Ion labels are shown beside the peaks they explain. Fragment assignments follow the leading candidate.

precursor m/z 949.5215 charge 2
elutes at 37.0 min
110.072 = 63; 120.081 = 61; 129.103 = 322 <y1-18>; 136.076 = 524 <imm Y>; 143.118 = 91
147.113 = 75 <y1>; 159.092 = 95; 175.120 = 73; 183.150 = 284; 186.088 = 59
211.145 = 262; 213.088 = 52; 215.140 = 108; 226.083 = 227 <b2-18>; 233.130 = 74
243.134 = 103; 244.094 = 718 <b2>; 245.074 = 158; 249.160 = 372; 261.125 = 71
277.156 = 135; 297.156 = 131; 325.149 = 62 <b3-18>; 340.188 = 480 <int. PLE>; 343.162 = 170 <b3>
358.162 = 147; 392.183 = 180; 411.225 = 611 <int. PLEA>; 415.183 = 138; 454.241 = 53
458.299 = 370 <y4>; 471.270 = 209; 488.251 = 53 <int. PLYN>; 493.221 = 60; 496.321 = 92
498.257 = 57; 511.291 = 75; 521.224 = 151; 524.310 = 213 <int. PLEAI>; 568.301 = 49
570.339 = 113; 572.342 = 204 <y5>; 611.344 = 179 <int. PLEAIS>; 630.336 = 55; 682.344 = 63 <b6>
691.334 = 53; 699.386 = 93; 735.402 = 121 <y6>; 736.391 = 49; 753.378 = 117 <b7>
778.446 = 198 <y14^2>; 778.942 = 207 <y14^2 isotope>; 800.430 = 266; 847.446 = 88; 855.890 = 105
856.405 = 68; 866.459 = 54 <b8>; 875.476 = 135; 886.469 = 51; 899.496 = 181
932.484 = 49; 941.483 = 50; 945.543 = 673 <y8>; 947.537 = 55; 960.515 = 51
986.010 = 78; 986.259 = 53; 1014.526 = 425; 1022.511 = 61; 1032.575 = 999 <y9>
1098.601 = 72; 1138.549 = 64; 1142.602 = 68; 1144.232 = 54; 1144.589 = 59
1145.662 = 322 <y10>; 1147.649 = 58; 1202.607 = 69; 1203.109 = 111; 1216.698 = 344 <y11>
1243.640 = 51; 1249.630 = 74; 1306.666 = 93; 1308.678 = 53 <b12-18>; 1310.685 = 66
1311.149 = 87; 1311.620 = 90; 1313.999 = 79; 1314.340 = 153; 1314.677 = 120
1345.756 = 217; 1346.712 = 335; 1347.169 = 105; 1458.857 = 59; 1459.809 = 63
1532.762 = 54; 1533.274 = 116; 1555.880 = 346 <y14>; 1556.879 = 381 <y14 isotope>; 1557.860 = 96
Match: ENVPLEAISPLYNPTIK (confident)
Modified residues: none | Elemental formula: C87H140N20O27 | Mass error: +4.6 ppm | Intensity explained: 51% | Protein match: Methyl-coenzyme M reductase subunit beta (mcrB, Q6LWZ9) | Position in protein: 20-36 | Specificity: one end was not made by the enzyme | Residues the ladder does not order: E1-N2, P4-E6, P10-L11, P14-I16

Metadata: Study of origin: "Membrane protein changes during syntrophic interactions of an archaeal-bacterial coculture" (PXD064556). The study's record names Nitratidesulfovibrio vulgaris str. Hildenborough and Methanococcus maripaludis S2. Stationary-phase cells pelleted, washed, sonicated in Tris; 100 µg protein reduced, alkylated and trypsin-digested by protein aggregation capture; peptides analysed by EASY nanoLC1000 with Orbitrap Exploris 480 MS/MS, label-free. The sample: treatment: monoculture; material: whole cells; medium: CCMA medium, anaerobic, 37 °C; time: stationary phase. The protease here was trypsin. These are HCD spectra acquired on Orbitrap Exploris 480.